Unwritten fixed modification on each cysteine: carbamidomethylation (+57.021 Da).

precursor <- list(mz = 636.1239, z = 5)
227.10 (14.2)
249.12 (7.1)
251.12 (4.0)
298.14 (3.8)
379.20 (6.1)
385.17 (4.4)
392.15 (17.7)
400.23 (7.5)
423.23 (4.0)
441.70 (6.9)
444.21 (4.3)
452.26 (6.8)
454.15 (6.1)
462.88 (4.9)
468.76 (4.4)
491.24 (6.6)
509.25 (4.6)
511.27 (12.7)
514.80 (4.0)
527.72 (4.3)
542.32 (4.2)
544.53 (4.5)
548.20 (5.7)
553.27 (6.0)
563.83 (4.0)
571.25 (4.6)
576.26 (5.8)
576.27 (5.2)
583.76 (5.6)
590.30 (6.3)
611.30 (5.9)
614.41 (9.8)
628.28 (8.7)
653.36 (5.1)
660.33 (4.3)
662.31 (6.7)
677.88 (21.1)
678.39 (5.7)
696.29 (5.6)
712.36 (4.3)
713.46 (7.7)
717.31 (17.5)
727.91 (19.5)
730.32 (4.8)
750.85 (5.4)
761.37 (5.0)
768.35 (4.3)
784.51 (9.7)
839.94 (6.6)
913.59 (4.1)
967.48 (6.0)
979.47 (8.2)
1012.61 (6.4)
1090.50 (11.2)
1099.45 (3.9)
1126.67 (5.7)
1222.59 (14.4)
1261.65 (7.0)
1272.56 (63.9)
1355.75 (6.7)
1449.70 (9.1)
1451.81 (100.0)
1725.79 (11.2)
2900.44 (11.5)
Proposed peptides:
#1 FEDLSVDHEGKEIPEPPMVDQAVRPLTK, fairly confident
Modifications: none; Monoisotopic mass: 3175.5860 Da; Precursor error: -0.9 ppm; Bonds covered: 9 of 27; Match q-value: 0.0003; From protein: DNA recombination protein RmuC homolog (CCNA_00272, A0A0H3C465); Taxon: Caulobacter vibrioides; Neutral mass: 3175.583 Da
Fragment annotation: 249.12 is a2; 392.15 is b3; 444.21 is int. EGKE; 452.26 is y12^3; 462.88 is b12^3; 527.72 is b9-H2O^2; 563.83 is y10^2; 571.25 is int. PMVDQ; 614.41 is y5; 677.88 is y12^2; 713.46 is y6; 784.51 is y7; 967.48 is y26^3; 1126.67 is y10; 1451.81 is y13; 1725.79 is b15; 2900.44 is y26

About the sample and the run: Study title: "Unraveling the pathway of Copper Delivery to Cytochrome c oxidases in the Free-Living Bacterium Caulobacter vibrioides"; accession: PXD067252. The sample under study is from Caulobacter vibrioides NA1000. Sample details: strain: NA1000; material: whole cells. Digested with trypsin. The measurements were made on timsTOF Pro.